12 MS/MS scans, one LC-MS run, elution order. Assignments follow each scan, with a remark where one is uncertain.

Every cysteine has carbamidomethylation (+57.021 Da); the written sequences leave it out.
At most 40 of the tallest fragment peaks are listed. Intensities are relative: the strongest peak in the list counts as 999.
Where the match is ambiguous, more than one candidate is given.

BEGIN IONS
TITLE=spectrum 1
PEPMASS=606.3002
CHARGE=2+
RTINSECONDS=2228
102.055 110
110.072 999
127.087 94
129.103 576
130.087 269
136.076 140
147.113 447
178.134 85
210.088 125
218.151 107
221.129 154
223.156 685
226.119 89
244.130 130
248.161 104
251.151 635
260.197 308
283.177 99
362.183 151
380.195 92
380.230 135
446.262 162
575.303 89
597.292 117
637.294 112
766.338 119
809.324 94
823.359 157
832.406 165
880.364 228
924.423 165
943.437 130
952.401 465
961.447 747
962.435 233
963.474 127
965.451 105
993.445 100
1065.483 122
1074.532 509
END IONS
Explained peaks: y1 +K = 147.113, y2 +L = 260.197, y4 +GQ(+0.98) = 446.262, y5 +E = 575.303, y7 +EQ = 832.406, y8 +E = 961.447, y9 +L = 1074.532, b2 +HL = 251.151, b3 +E = 380.195, b5 +EQ = 637.294, b6 +E = 766.338, b7 +G = 823.359, b8 +Q(+0.98) = 952.401, b9 +L = 1065.483, y1-H2O = 129.103, y1-NH3 = 130.087, y8-H2O = 943.437, b3-H2O = 362.183, a2 = 223.156, precursor-H2O++ = 597.292, immonium E = 102.055, immonium H = 110.072
Sequence: HLEEQEGQ(+0.98)LK (prob. 99%)
Intensity explained: 76%
Backbone bonds with an ion: 8 of 9
Observed mass: 1210.586 Da

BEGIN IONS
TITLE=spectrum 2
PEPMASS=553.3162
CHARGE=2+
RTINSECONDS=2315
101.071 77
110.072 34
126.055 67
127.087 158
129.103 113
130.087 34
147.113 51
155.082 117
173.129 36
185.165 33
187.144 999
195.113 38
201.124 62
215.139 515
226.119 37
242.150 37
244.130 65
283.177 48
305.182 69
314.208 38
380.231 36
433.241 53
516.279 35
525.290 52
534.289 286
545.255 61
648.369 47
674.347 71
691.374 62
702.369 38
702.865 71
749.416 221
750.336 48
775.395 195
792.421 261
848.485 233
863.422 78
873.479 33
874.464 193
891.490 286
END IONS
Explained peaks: y1 +K = 147.113, y3 +GT = 305.182, y4 +Q = 433.241, y5 +T = 534.289, y6 +R(+0.98) = 691.374, y7 +T = 792.421, y8 +V = 891.490, b2 +TL = 215.139, b3 +V = 314.208, y1-H2O = 129.103, y1-NH3 = 130.087, y5-H2O = 516.279, y6-NH3 = 674.347, y7-NH3 = 775.395, y8-H2O = 873.479, y8-NH3 = 874.464, a2 = 187.144, internal-VT-CO = 173.129, internal-VT = 201.124, immonium Q = 101.071
Sequence: TLVTR(+0.98)TQGTK (prob. 90%); or TLVTRTQ(+0.98)GTK (prob. 5%)
The site of the modification is ambiguous.
Intensity explained: 70%
Backbone bonds with an ion: 7 of 9
Observed mass: 1104.618 Da

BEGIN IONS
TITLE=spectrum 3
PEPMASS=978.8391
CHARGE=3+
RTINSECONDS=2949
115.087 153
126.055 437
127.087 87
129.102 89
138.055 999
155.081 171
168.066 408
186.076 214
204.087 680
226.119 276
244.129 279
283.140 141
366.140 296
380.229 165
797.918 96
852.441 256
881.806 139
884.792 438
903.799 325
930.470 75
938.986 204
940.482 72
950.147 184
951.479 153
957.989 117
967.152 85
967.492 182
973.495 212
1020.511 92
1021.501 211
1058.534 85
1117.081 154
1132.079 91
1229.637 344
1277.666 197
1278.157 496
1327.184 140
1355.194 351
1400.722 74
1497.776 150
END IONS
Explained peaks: y10 = 1021.501, y14 = 1400.722, y15 +P = 1497.776, y16++ +P = 797.918, y19++ +PQG = 938.986, y23++ = 1117.081, y25++ +PQ = 1229.637, y26++ +P = 1278.157, y27+++ +P = 884.792, y28++ +G = 1355.194, y28+++ = 903.799, b2 +PQ = 226.119, b3 +G = 283.140, b11 = 1058.534, y1-H2O = 129.102, y2-H2O = 244.129, y19-NH3++ = 930.470, internal-PPGK = 380.229
Sequence: PQGPPPQGGNKPQGPPPPGKPQ(+0.98)GPPPQGDK (prob. 55%); or PQGPPPQGGNKPQGPPPPGKPQGPPPQ(+0.98)GDK (prob. 35%)
The site of the modification is ambiguous.
Observed mass: 2933.495 Da

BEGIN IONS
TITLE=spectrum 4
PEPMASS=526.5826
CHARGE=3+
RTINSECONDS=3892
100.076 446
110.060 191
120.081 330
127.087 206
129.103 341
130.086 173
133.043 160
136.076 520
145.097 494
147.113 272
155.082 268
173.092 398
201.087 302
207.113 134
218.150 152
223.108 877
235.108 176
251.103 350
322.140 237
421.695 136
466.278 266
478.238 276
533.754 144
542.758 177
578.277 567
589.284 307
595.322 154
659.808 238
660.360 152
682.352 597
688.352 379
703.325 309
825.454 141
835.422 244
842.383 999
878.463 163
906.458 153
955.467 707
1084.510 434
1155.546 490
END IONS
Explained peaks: y1 +K = 147.113, y3 +YR = 466.278, y4 +E = 595.322, y5 +S = 682.352, y6 +C = 842.383, y6++ = 421.695, y7 +L = 955.467, y7++ = 478.238, y8 +E = 1084.510, y8++ = 542.758, y9 +A = 1155.546, y9++ = 578.277, y10++ +Y = 659.808, y11++ +S = 703.325, b2 +AT = 173.092, y1-H2O = 129.103, y1-NH3 = 130.086, y8-H2O++ = 533.754, b2-H2O = 155.082, a2 = 145.097, internal-AE = 201.087, internal-YA-CO = 207.113, internal-SY-CO = 223.108, internal-YA = 235.108, internal-SY = 251.103, internal-SYA = 322.140, immonium C(cam) = 133.043, immonium Y = 136.076
Sequence: ATSYAELCSEYRK (prob. 99%)
Intensity explained: 78%
Backbone bonds with an ion: 10 of 12
Observed mass: 1576.726 Da

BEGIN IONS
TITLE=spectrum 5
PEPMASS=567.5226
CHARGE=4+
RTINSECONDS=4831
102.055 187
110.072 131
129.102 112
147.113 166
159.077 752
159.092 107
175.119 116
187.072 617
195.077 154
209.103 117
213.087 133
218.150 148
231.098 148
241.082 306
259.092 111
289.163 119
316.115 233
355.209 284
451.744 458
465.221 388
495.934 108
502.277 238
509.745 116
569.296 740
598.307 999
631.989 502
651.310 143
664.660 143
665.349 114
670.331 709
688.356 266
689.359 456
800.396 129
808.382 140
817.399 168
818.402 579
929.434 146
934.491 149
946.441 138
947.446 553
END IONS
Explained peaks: y1 +R = 175.119, y2 +N = 289.163, y7++ = 451.744, y11++ = 665.349, y12+++ +R = 495.934, y14+++ +GY = 569.296, y15+++ +S = 598.307, y16+++ +T = 631.989, y17+++ +D = 670.331, b2 +EE = 259.092, b2-H2O = 241.082, a1 = 102.055, a2 = 231.098
Sequence: EEDTSGYRAQIDNLTRENR (prob. 99%)
Intensity explained: 41%
Backbone bonds with an ion: 9 of 18
Observed mass: 2266.061 Da

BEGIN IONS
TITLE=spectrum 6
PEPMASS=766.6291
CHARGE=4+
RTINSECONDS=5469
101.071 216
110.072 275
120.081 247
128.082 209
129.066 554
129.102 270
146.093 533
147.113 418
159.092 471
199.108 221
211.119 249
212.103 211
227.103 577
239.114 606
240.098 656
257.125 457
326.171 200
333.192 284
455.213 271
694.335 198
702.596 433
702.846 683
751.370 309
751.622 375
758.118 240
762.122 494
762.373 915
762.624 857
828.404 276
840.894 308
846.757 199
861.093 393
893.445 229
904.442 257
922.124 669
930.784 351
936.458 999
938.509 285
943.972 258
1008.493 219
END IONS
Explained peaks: y1 +K = 147.113, y2 +W = 333.192, y15++ = 893.445, y16++ +T = 943.972, y17++ +E = 1008.493, y22+++ = 861.093, y24+++ +PE = 936.458, y24++++ = 702.596, b2 +QQ = 257.125, y1-H2O = 129.102, b2-H2O = 239.114, b2-NH3 = 240.098, b13-H2O++ = 751.370, a1 = 101.071, precursor-H2O++++ = 762.122, precursor-NH3++++ = 762.373, internal-PE-CO = 199.108, internal-PE = 227.103, internal-PEV = 326.171, internal-PEVE = 455.213, immonium H = 110.072, immonium W = 159.092, y24++++ isotope = 702.846, precursor-NH3++++ isotope = 762.624
Sequence: QQPEVEVTHETLQRN(+0.98)RPDSGVEEAWK (prob. 45%); or QQPEVEVTHETLQ(+0.98)RNRPDSGVEEAWK (prob. 45%)
The site of the modification is ambiguous.
Observed mass: 3062.487 Da

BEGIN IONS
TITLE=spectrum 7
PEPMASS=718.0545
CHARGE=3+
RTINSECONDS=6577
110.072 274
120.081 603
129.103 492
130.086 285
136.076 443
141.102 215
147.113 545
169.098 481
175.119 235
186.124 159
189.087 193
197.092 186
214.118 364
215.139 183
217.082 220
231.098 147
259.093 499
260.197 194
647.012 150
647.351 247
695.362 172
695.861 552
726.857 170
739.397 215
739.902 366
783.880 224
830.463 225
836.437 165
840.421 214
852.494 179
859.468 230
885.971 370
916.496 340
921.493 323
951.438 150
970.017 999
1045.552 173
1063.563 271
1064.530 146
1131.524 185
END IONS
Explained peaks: y1 +K = 147.113, y2 +I = 260.197, y7 = 830.463, y9 +SQ = 1045.552, y14++ = 836.437, y15++ +V = 885.971, y16++ +A = 921.493, y17++ +P = 970.017, y17+++ = 647.012, b2 +VN = 214.118, y1-H2O = 129.103, y1-NH3 = 130.086, b2-NH3 = 197.092, a2 = 186.124, y17+++ isotope = 647.351
Sequence: VNPAVIRN(+0.98)NQSQDLDNLIK (prob. 30%); or VNPAVIRNN(+0.98)QSQDLDNLIK (prob. 30%); or VNPAVIRNNQ(+0.98)SQDLDNLIK (prob. 25%)
The site of the modification is ambiguous.
Observed mass: 2151.142 Da

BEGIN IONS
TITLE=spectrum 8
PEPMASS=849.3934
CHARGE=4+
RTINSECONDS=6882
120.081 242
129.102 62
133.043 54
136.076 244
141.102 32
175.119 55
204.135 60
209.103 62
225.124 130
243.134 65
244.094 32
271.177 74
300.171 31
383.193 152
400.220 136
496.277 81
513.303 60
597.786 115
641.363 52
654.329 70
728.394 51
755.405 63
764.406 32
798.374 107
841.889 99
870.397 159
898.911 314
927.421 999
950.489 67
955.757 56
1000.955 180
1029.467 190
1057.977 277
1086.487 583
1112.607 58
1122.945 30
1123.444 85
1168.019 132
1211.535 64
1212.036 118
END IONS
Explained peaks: y1 +R = 175.119, y12++ = 597.786, y13++ +L = 654.329, y15++ +CQ = 798.374, y16++ +S = 841.889, y17++ +G = 870.397, y18++ +G = 898.911, y19++ +G = 927.421, y20++ +F = 1000.955, y21++ +G = 1029.467, y22++ +G = 1057.977, y23++ +G = 1086.487, y24++ +Y = 1168.019, y25++ +S = 1211.535, immonium F = 120.081, immonium C(cam) = 133.043, immonium Y = 136.076, y25++ isotope = 1212.036
Sequence: (+43.01)-SLRLQSSSASYGGGFGGGSCQLGGGRGVSTCSTR (prob. 90%)
Intensity explained: 73%
Backbone bonds with an ion: 14 of 33
Observed mass: 3393.544 Da

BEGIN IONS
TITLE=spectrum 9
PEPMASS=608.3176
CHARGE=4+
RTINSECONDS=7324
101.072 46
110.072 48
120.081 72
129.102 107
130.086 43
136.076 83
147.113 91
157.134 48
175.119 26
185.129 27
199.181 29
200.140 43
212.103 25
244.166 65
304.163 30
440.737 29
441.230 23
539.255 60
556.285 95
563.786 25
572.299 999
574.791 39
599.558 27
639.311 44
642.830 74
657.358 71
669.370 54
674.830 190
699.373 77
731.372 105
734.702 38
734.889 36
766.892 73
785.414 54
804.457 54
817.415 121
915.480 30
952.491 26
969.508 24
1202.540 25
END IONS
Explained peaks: y1 +K = 147.113, y5++ = 304.163, y10++ = 574.791, y11++ +E = 639.311, y12++ +A = 674.830, y13++ +I = 731.372, y14++ +A = 766.892, y15++ +T = 817.415, b5 = 556.285, b6 +L = 669.370, b9 +QTA = 969.508, y1-H2O = 129.102, y1-NH3 = 130.086, y12-CH4SO++ = 642.830, y13-CH4SO++ = 699.373, y14-CH4SO++ = 734.889, y15-CH4SO++ = 785.414, b5-NH3 = 539.255, b8-H2O++ = 440.737, b8-NH3++ = 441.230, b9-NH3 = 952.491, immonium Q = 101.072
Sequence: KQNANLQTAIAEAEQRGEM(+15.99)ALK (prob. 90%)
Intensity explained: 45%
Backbone bonds with an ion: 10 of 21
Observed mass: 2429.241 Da

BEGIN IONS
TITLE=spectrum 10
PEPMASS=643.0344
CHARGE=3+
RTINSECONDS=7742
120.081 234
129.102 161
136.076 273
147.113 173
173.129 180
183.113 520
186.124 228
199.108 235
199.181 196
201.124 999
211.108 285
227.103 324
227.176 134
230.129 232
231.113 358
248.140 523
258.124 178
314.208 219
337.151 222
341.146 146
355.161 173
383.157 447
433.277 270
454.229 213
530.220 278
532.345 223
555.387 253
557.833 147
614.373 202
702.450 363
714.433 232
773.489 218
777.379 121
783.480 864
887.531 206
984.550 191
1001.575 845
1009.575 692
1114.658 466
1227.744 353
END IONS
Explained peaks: y1 +K = 147.113, y4 +TGK = 433.277, y5 +V = 532.345, y7 +GI = 702.450, y8 +A = 773.489, y9 +N = 887.531, y10 +N = 1001.575, y11 +I = 1114.658, y11++ = 557.833, y12 +L = 1227.744, y12++ = 614.373, y14++ +SI = 714.433, y1-H2O = 129.102, y10-NH3 = 984.550, b2-H2O = 211.108, b4-H2O = 383.157, a2 = 201.124, internal-GK = 186.124, internal-IL-CO = 199.181, internal-IL = 227.176, internal-SIL = 314.208
Sequence: EVGDVSILINNAGIVTGKK (prob. 99%)
Intensity explained: 52%
Backbone bonds with an ion: 10 of 18
Observed mass: 1926.081 Da

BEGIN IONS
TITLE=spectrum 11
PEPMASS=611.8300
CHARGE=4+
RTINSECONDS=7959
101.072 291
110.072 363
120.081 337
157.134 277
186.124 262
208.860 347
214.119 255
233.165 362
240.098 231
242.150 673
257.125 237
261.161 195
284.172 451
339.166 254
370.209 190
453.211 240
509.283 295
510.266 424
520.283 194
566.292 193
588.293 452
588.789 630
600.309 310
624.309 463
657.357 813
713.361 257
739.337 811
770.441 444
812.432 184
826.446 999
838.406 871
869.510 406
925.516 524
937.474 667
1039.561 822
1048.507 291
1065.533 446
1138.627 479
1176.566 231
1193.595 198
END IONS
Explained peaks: y2 +HK = 284.172, y4 +PQ = 509.283, y5 +N(+0.98) = 624.309, y6 +D = 739.337, y7 +V = 838.406, y8 +V = 937.474, y9 +Q = 1065.533, y10 +Q = 1193.595, b2 +IF = 261.161, b7 = 826.446, b8 +V = 925.516, b9 +N = 1039.561, b9++ = 520.283, b10 +V = 1138.627, y9-NH3 = 1048.507, y10-NH3 = 1176.566, y10-H2O++ = 588.293, y10-NH3++ = 588.789, a2 = 233.165, internal-VN-CO = 186.124, internal-VN = 214.119, internal-IQ = 242.150, internal-QQ = 257.125, internal-IQQ = 370.209, internal-HSLD = 453.211, immonium Q = 101.072, immonium H = 110.072, immonium F = 120.081
Sequence: IFIHSLDVNVIQQVVDN(+0.98)PQHK (prob. 70%); or IFIHSLDVNVIQQVVDNPQ(+0.98)HK (prob. 30%)
The site of the modification is ambiguous.
Observed mass: 2443.291 Da

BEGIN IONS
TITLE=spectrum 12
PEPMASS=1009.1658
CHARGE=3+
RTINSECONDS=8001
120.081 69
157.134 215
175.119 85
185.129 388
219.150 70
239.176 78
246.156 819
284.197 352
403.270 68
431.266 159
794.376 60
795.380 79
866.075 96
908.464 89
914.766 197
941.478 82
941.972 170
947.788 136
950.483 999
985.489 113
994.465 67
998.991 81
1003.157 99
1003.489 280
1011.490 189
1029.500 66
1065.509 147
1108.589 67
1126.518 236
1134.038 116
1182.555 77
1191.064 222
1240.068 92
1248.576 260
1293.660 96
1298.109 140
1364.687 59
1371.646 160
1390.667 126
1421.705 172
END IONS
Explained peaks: y1 +R = 175.119, y2 +A = 246.156, y6 = 795.380, y7 +L = 908.464, y9 +SI = 1108.589, y12 +GGA = 1293.660, y13 +A = 1364.687, y18++ = 950.483, y20++ +DN(+0.98) = 1065.509, y21++ +H = 1134.038, y22++ +N = 1191.064, y23++ +D = 1248.576, y24++ +V = 1298.109, y25++ +F = 1371.646, y25+++ = 914.766, y26+++ +V = 947.788, y27+++ +L = 985.489, b2 +AL = 185.129, b3 +V = 284.197, b4 +F = 431.266, b9 = 1011.490, b10 +N(+0.98) = 1126.518, b26++ = 1390.667, y18-H2O++ = 941.478, y18-NH3++ = 941.972, y19-H2O++ = 998.991, y22-NH3++ = 1182.555, y23-NH3++ = 1240.068, b9-NH3 = 994.465, b14-NH3++ = 794.376, a2 = 157.134, a4 = 403.270, precursor-H2O+++ = 1003.157, precursor-NH3+++ = 1003.489, immonium F = 120.081
Sequence: ALVFVDNHDN(+0.98)QRGHGAGGASILTFWDAR (prob. 99%)
Intensity explained: 93%
Backbone bonds with an ion: 17 of 27
Observed mass: 3024.476 Da

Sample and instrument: Source organism: Homo sapiens. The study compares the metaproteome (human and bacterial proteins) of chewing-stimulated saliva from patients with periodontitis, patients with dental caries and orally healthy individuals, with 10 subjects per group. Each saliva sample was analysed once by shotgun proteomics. The sample: material: stimulated saliva; extract: LysC and trypsin digest; method: nano-LC C18 reversed phase, Q Exactive HF, top12 DDA HCD. Digestion was done with trypsin. Tandem mass spectra were obtained by HCD.